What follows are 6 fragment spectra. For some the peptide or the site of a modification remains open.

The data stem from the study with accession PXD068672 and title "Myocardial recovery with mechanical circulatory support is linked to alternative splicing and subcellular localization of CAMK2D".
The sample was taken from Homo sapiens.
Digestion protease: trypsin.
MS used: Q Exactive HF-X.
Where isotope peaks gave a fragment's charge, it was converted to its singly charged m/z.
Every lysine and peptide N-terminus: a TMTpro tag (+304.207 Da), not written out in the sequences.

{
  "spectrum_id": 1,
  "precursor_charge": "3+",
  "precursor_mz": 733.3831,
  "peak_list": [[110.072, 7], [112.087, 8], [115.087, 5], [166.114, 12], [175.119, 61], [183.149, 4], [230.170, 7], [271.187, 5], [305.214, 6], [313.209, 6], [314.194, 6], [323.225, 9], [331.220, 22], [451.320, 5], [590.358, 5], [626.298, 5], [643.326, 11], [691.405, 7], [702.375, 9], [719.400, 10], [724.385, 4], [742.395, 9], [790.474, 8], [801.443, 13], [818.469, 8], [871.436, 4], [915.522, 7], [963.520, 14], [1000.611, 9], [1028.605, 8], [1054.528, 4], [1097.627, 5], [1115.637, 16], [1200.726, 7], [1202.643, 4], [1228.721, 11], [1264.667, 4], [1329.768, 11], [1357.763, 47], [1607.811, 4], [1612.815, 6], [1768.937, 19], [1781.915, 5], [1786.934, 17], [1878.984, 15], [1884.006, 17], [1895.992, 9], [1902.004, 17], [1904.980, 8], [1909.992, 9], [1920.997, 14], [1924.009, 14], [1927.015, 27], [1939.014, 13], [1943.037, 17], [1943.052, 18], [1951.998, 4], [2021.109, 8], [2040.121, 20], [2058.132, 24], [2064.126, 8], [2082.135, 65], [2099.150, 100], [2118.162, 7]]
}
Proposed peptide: EREVPISLEVS[+79.9663]QDRR at M+1
Estimated confidence: 99%
Other contenders: none close
Molecular formula: C83[13C]7H155N26[15N]2O33P
Order not shown by the fragments: E1-R2, V10-D13
Ion assignments: imm(R-NH3) (112.087), y2^2 (166.114), y1 (175.119), cleaved tag (305.214), y2-H2O (313.209), y2-NH3 (314.194), y2 (331.220), b2 (590.358), y5-H3PO4 (643.326), a3 (691.405), b3-NH3 (702.375), b3 (719.400), y6-H3PO4 (742.395), a4 (790.474), b4-NH3 (801.443), b4 (818.469), y7-H3PO4 (871.436), b5 (915.522), a6 (1000.611), b6 (1028.605), b7-H2O (1097.627), b7 (1115.637), a8 (1200.726), b8 (1228.721), a9 (1329.768), b9 (1357.763), b13-H3PO4 (1768.937)

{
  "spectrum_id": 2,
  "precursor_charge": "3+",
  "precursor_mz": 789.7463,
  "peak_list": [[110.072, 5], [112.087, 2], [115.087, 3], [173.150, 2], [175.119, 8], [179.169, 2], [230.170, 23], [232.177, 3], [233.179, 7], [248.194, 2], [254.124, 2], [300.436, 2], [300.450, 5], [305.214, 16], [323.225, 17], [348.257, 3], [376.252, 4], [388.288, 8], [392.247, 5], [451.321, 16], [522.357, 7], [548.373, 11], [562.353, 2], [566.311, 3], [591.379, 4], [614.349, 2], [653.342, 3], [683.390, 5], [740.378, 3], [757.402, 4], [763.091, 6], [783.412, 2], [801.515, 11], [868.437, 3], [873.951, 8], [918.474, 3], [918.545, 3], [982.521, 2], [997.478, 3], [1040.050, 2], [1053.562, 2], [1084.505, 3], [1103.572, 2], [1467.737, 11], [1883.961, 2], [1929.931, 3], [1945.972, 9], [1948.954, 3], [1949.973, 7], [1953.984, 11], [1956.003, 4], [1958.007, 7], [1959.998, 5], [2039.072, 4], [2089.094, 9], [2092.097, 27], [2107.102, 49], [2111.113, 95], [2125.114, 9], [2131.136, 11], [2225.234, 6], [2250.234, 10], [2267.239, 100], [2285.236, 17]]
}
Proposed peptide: SSSSSQESLNRPLS[+79.9663]AK at M+1
Estimated confidence: 90%
Other contenders: none close
Molecular formula: C83[13C]14H167N24[15N]4O37P
Order not shown by the fragments: L9-R11, P12-S14
Ion assignments: imm(R-NH3) (112.087), cleaved tag (305.214), b1 (392.247), y1 (451.321), y2 (522.357), b3 (566.311), y3-H3PO4 (591.379), b4 (653.342), b5 (740.378), precursor-H2O^3 (783.412), y5-H3PO4 (801.515), b6 (868.437), b14-H3PO4^2 (873.951), b7 (997.478), b8 (1084.505), b11 (1467.737)

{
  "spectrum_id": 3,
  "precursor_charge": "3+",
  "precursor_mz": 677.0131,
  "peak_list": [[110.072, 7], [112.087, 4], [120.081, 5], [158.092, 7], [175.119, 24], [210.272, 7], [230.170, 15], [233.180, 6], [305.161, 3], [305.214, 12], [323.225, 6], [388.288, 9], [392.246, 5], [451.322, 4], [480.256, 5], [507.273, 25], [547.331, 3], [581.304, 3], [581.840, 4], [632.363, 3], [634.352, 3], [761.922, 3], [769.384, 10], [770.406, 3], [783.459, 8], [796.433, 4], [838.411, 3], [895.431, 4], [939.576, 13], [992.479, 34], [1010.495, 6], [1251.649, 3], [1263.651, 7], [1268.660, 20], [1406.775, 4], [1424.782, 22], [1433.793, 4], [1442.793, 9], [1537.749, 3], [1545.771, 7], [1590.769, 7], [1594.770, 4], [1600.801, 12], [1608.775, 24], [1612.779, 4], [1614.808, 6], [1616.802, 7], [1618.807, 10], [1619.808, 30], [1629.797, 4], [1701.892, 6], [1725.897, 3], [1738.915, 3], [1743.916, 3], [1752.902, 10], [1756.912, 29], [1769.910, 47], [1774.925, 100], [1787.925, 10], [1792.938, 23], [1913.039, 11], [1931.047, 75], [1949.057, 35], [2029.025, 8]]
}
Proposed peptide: SDKPGS[+79.9663]TSTASFR
Estimated confidence: 99%
Other contenders: none close
Molecular formula: C71[13C]14H140N19[15N]4O31P
Specificity: one end was not made by the enzyme
Order not shown by the fragments: P4-G5, T7-S8, A10-F12
Ion assignments: imm(R-NH3) (112.087), imm(F) (120.081), y1-NH3 (158.092), y1 (175.119), y2-NH3 (305.161), cleaved tag (305.214), b1 (392.246), y4 (480.256), b2 (507.273), b5^2 (547.331), y5 (581.304), b6-H3PO4^2 (581.840), b7-H3PO4^2 (632.363), b10-H3PO4^2 (761.922), y7 (769.384), y12-H3PO4^2 (770.406), y8-H3PO4 (838.411), y9-H3PO4 (895.431), b3 (939.576), y10-H3PO4 (992.479), y11-H3PO4 (1424.782), precursor (2029.025)

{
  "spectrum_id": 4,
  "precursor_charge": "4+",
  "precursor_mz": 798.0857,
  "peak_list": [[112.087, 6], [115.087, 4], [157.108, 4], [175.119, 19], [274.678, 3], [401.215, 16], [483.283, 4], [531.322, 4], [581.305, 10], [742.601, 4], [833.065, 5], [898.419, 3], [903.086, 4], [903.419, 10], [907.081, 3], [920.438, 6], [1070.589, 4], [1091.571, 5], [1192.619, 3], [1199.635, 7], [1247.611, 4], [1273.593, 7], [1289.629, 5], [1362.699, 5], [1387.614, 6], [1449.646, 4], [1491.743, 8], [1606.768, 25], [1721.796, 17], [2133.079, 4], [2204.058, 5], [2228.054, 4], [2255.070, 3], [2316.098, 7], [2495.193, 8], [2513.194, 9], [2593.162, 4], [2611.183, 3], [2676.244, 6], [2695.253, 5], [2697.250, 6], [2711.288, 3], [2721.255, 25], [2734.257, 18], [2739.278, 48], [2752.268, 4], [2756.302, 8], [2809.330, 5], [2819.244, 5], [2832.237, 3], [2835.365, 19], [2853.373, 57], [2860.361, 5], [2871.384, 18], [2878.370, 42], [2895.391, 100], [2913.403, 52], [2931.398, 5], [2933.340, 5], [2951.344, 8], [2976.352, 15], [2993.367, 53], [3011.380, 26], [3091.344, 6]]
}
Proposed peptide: SRPQPAEEYEDDT[+79.9663]ERRS[+79.9663]PT[+79.9663]PER
Estimated confidence: 85%
Other contenders: none close
Molecular formula: C116[13C]7H197N36[15N]2O55P3
Order not shown by the fragments: S1-R2, P3-E7, T13-T19, P20-E21
Ion assignments: imm(R-NH3) (112.087), y1-H2O (157.108), y1 (175.119), b2^2 (274.678), y3 (401.215), b2-NH3 (531.322), y5-H3PO4 (581.305), b7 (1070.589), b8 (1199.635), b9 (1362.699), b10 (1491.743), b11 (1606.768), b12 (1721.796)

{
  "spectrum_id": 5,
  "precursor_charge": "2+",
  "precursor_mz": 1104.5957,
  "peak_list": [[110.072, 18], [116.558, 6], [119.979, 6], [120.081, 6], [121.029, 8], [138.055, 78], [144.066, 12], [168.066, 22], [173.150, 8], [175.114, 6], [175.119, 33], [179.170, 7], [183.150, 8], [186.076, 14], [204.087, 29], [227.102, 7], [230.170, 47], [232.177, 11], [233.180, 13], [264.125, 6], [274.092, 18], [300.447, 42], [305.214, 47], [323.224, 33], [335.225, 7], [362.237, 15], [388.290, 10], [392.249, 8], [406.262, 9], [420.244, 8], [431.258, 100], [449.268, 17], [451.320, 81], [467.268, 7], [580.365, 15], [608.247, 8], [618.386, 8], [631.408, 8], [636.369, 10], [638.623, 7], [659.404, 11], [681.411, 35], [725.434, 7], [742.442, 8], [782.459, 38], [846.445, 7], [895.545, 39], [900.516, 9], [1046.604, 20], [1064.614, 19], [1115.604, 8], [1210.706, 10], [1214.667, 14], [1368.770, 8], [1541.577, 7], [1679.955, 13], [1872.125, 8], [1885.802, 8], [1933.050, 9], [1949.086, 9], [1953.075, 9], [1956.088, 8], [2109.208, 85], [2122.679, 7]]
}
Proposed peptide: GSPLT[+79.9663]SASQVLTTEK at M+1
Estimated confidence: 65%
Other contenders: GSPLTS[+79.9663]ASQVLTTEK at M+1 - 25%; GSPLTSAS[+79.9663]QVLTTEK at M+1 - 10%
The fragments leave the site open.
Ion assignments, assuming the first: cleaved tag (305.214), b1 (362.237), b2-H2O (431.258), b2 (449.268), y1 (451.320), y2 (580.365), a4 (631.408), b4 (659.404), y3 (681.411), b5-H3PO4 (742.442), y4 (782.459), y5 (895.545), b7-H3PO4 (900.516), b9-H3PO4 (1115.604), b10-H3PO4 (1214.667)

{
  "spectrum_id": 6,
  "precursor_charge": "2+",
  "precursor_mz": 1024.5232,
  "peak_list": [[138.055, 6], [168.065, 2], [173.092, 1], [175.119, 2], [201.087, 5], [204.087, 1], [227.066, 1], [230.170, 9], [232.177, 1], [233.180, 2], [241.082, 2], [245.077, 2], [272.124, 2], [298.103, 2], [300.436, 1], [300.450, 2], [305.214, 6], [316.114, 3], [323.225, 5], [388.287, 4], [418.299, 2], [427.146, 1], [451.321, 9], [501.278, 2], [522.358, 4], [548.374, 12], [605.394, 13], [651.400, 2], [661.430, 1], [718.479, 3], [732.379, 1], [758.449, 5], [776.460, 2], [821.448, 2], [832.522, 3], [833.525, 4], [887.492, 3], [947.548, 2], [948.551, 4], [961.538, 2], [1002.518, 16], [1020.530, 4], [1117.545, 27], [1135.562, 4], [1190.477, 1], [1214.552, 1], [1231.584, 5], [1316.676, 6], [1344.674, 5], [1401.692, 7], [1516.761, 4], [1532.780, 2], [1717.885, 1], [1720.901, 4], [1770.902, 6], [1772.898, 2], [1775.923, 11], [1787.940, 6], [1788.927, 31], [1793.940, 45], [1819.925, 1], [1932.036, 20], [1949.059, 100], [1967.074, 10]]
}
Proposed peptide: LS[+79.9663]RDEDDNLGPK at M+1
Estimated confidence: 99%
Other contenders: none close
Molecular formula: C71[13C]14H142N19[15N]4O32P
Order not shown by the fragments: S2-D6
Ion assignments: cleaved tag (305.214), b1 (418.299), y1 (451.321), y2 (548.374), y3 (605.394), y4 (718.479), b4-H3PO4 (758.449), y5 (832.522), y5 M+1 (833.525), b5-H3PO4 (887.492), y6 (947.548), y6 M+1 (948.551), b6-H3PO4 (1002.518), b7-H3PO4 (1117.545), b8-H3PO4 (1231.584), b9-H3PO4 (1344.674), b10-H3PO4 (1401.692)